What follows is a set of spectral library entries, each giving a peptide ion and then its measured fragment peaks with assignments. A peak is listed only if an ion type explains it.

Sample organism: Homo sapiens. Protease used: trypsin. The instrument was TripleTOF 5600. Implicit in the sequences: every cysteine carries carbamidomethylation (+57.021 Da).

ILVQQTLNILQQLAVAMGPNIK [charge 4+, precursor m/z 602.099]
227.180 225 b2
228.134 163 internal VQ
326.241 217 b3
370.208 163 internal LQQ
471.301 349 y4
528.312 999 y5
659.366 124 y6
665.404 186 b6-H2O
683.412 304 b6
730.400 621 y7
829.454 544 y8
900.484 651 y9
903.509 70 y17-H2O++
910.523 402 b8
1136.687 70 b10
Certainty: 99%